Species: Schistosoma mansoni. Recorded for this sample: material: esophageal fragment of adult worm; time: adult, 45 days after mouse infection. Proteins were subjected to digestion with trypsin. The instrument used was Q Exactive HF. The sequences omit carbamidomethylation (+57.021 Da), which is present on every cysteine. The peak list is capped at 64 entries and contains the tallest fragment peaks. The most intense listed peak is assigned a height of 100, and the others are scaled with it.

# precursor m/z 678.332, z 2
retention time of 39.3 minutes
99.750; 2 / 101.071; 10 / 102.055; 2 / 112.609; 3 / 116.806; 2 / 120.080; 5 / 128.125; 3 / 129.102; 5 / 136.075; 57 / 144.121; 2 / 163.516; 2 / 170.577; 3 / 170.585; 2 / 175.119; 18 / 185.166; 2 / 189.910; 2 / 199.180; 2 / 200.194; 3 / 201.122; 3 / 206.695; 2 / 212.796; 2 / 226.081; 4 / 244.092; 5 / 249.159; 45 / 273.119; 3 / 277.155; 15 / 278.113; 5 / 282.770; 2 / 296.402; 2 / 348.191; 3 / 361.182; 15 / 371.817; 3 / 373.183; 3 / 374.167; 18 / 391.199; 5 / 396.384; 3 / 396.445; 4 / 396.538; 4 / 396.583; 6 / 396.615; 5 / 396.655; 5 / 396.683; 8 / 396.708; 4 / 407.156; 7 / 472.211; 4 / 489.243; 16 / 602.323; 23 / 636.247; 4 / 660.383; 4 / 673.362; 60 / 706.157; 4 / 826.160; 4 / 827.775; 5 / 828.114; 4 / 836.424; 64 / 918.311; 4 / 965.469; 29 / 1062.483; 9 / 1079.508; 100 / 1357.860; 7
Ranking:
#1 LYNEYAIQGER: almost certain, 99%
Modified residues: none | Theoretical neutral mass: 1354.6517 Da | Share of listed intensity explained: 80% | Taxon: Schistosoma mansoni | Measured neutral mass: 1354.649 Da
Peak annotations:
175.119,y1 +R
361.182,y3 +GE
489.243,y4 +Q
602.323,y5 +I
673.362,y6 +A
836.424,y7 +Y
965.469,y8 +E
1079.508,y9 +N
277.155,b2 +LY
391.199,b3 +N
472.211,y4-NH3
1062.483,y9-NH3
373.183,b3-H2O
374.167,b3-NH3
249.159,a2
226.081,NE-H2O internal
244.092,NE internal
278.113,YN internal
348.191,YAI internal
407.156,YNE internal
101.071,imm Q
102.055,imm E
136.075,imm Y